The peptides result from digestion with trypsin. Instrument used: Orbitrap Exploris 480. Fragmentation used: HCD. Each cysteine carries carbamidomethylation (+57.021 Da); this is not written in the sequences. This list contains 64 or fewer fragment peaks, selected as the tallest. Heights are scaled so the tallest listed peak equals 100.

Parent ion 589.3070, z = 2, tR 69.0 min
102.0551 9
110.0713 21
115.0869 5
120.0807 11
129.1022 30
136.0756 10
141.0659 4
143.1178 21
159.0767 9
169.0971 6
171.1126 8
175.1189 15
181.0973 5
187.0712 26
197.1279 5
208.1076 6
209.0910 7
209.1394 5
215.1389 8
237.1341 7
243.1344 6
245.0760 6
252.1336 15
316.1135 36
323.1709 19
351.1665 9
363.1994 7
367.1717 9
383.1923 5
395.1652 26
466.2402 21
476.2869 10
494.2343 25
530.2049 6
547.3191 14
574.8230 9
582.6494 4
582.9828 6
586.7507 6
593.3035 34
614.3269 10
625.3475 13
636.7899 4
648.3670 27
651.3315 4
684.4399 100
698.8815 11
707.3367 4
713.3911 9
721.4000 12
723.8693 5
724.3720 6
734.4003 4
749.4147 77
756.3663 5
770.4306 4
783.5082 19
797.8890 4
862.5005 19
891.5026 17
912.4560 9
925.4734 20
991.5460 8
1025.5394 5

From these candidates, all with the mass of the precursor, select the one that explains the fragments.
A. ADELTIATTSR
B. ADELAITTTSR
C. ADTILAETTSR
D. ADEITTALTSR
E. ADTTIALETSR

Candidate D: ADEITTALTSR.

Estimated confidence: secure
Explained peaks:
102.0551 → immonium E
159.0767 → a2
175.1189 → y1
187.0712 → b2
316.1135 → b3
363.1994 → y3
476.2869 → y4
547.3191 → y5
648.3670 → y6
749.4147 → y7
862.5005 → y8
991.5460 → y9